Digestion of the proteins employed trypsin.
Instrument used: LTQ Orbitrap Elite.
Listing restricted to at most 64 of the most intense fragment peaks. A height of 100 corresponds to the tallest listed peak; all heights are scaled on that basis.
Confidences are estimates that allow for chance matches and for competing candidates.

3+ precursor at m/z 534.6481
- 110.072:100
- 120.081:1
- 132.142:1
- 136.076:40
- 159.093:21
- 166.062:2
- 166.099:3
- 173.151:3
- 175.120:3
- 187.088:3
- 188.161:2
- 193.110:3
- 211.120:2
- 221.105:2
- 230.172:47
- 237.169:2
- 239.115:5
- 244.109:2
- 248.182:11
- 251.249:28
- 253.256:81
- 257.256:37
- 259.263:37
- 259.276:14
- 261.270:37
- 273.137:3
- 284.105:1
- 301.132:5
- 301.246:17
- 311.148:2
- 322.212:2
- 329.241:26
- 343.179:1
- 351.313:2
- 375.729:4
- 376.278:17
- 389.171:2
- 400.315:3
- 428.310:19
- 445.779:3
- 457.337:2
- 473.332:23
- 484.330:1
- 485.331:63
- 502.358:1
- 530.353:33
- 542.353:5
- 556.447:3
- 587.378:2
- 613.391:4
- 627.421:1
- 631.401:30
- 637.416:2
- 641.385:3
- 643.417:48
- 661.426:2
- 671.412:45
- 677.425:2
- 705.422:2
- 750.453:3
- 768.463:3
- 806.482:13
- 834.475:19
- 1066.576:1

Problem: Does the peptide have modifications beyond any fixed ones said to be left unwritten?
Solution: Yes, it has a TMT 6/10/11-plex tag on the N-terminus and a TMT 6/10/11-plex tag on K10.

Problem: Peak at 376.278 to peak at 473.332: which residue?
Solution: The distance between the peaks is 97.054, which fits the residue mass of proline (P), 97.053.

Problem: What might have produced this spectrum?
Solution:
- (tmt)-VVGWYHTGPK(tmt)	0.99

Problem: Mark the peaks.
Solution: 376.278 y1, 473.332 y2, 237.169 y2++, 530.353 y3, 631.401 y4, 768.463 y5, 329.241 b1, 428.310 b2, 485.331 b3, 671.412 b4, 834.475 b5, 613.391 y4-H2O, 750.453 y5-H2O, 375.729 y5-H2O++, 301.246 a1, 400.315 a2, 457.337 a3, 643.417 a4, 806.482 a5, 211.120 internal-HT-CO, 221.105 internal-HT-H2O, 239.115 internal-HT, 244.109 internal-GW, 273.137 internal-YH-CO, 301.132 internal-YH, 343.179 internal-VGW, 110.072 immonium H, 136.076 immonium Y, 159.093 immonium W, 230.172 whole tag

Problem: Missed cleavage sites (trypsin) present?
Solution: No, none.

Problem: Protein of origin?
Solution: 26S proteasome regulatory subunit N8 (MGAL_10B087732, A0A8B6G4N0), residues 94 to 103.

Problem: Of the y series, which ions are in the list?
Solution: y1, y2, y3, y4 and y5.